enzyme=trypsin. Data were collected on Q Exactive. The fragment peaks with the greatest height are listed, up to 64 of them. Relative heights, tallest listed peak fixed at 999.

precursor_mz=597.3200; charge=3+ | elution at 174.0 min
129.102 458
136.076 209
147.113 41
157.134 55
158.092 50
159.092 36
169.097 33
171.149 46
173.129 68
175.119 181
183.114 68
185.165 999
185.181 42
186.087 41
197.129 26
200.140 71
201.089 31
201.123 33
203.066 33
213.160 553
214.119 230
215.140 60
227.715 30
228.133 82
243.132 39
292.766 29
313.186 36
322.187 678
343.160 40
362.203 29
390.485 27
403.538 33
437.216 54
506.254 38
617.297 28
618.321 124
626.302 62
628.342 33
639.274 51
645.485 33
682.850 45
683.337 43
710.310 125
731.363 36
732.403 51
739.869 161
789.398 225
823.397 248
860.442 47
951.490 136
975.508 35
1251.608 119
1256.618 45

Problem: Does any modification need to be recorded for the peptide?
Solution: No modification to report.

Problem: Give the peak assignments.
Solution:
* 185.165 = a2
* 322.187 = y2
* 213.160 = b2
* 823.397 = y7
* 214.119 = VN internal
* 789.398 = y14^2
* 175.119 = y1
* 739.869 = y13^2
* 951.490 = y8
* 710.310 = y6
* 1251.608 = y11
* 228.133 = NI internal
* 200.140 = AK internal
* 626.302 = y11^2
* 437.216 = y3
* 639.274 = y5
* 158.092 = y1-NH3
* 682.850 = y12^2
* 186.087 = NA internal
* 343.160 = NID internal
* 313.186 = VVN internal
* 203.066 = SD internal
* 617.297 = y11-H2O^2

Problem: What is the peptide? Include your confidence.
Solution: LVVNIDNAKLASDDFR, 0.99

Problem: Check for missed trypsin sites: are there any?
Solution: 1 missed: after K9.

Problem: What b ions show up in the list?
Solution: b2.

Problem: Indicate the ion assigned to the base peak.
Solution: m/z 185.165 is assigned as a2, that is, the first 2 residues (LV), charge 1+, minus CO.